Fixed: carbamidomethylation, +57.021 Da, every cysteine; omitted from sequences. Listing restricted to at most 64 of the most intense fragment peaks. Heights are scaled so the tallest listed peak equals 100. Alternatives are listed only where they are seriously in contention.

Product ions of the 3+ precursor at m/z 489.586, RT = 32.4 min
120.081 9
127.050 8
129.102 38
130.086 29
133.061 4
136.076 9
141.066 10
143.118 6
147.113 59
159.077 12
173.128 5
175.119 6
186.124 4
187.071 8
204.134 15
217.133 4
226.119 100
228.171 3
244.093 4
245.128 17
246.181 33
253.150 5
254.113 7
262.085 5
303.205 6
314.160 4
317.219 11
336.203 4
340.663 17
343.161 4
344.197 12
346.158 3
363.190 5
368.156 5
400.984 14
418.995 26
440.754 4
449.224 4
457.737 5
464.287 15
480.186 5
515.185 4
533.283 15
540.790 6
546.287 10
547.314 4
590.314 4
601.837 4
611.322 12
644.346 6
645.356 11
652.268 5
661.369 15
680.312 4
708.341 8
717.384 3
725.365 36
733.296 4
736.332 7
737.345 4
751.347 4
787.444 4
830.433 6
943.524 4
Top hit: AHGAT(-18.01)IM(+15.99)AAVGDAVGK [favoured, 80%]
Fragment assignments: 129.102 -> y1-H2O | 130.086 -> y1-NH3 | 147.113 -> y1 | 186.124 -> y2-H2O | 204.134 -> y2 | 244.093 -> int(GDA) | 303.205 -> y3 | 340.663 -> b7 2+ | 343.161 -> int(AVGD) | 533.283 -> b6 | 546.287 -> y6 | 645.356 -> y7 | 680.312 -> b7

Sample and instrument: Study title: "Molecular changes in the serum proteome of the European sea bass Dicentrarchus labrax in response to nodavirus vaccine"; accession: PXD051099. Organism(s): Dicentrarchus labrax. The sample: material: blood serum. Digestion was done with trypsin. Data acquired on Orbitrap Exploris 480.